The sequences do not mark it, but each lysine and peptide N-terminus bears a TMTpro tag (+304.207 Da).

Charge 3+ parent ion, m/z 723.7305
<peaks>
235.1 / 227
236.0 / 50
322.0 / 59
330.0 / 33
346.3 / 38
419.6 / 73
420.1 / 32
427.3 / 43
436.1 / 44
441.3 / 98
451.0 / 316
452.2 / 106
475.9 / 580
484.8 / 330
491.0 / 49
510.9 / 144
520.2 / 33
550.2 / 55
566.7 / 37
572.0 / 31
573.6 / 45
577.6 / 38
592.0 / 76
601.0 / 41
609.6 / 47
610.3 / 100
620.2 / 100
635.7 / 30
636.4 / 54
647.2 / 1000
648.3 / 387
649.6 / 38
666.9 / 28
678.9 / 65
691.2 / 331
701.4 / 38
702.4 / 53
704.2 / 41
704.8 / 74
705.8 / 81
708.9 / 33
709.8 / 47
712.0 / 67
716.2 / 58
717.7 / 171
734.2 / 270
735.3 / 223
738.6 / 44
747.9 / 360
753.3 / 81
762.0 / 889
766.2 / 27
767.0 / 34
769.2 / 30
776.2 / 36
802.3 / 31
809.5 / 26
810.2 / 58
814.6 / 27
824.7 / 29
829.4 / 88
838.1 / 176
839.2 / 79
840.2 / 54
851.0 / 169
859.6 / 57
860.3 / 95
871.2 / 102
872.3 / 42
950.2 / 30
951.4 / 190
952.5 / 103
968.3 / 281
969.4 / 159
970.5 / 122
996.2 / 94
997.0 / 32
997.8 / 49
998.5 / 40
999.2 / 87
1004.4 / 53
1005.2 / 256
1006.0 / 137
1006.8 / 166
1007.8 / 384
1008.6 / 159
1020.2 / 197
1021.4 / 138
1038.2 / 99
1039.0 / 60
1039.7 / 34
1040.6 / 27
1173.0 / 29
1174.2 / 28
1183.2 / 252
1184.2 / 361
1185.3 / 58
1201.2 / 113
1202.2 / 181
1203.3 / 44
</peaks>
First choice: GEEAFISYPHSPVK (prob. 99%)
Modifications: only the fixed ones | Calculated mass: 2168.1763 Da | Mass error: -3.1 ppm | Intensity explained: 46% | Backbone bonds with an ion: 12 of 13 | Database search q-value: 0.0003 | Residues whose order the peaks leave open: G1-E2
Annotated peaks: 451.0 = y1, 550.2 = y2, 647.2 = y3, 734.2 = y4, 871.2 = y5, 968.3 = y6, 484.8 = y6(2+), 609.6 = y8(2+), 491.0 = b2, 620.2 = b3, 691.2 = b4, 838.1 = b5, 1038.2 = b7, 1201.2 = b8, 762.0 = b11(2+), 860.3 = b13(2+), 716.2 = y4-18, 1020.2 = b7-18, 951.4 = b6 or y6-17, 717.7 = p-18(3+), 452.2 = y1 13C, 648.3 = y3 13C, 839.2 = b5 13C, 872.3 = y5 13C, 969.4 = y6 13C, 1039.0 = b7 13C

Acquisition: The specimen is from Bacillus phage SPO1. Sample conditions: material: phage-infected cell lysate; extract: soluble protein after heat treatment (PISA); multiplexed conditions: buffer control, 3′3′-cGAMP 200 µM, 3′3′-cGG 200 µM; heat gradient 48–58 °C. The protein sample was treated with trypsin for digestion. The peptide ions were fragmented by CID; the mass spectrometer was Orbitrap Eclipse. MS2 resolution: low (0.5 m/z tolerance).